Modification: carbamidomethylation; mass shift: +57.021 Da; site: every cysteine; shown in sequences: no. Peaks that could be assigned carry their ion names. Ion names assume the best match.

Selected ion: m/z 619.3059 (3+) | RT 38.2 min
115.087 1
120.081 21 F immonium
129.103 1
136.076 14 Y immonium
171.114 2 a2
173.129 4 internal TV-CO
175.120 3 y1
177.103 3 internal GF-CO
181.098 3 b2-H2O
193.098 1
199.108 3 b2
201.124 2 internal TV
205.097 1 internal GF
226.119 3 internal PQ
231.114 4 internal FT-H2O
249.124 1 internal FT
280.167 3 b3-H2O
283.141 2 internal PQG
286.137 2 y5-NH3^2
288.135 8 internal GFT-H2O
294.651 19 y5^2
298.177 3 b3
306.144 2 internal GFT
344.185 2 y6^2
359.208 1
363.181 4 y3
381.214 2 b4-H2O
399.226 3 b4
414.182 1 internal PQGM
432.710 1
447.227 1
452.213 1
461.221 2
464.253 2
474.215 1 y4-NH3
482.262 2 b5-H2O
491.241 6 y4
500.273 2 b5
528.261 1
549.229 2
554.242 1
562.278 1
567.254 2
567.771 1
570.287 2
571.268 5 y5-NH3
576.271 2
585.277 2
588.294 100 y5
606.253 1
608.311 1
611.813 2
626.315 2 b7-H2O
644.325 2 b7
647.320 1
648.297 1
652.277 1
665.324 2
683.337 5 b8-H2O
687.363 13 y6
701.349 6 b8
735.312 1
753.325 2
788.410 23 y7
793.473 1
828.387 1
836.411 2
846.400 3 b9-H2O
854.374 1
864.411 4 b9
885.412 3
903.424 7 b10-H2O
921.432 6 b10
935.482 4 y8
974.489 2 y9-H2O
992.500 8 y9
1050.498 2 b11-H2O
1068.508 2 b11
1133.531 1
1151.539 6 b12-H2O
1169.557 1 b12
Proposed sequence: PTVTTGSGYGFTVPQGMR - high
PTMs: none
Cleavages seen: 14 of 17
Protein match: V-set and immunoglobulin domain-containing protein 4 (VSIG4, Q9Y279)

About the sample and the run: Sample: Homo sapiens. Enzyme used for proteolysis: trypsin. How were the ions fragmented? By HCD.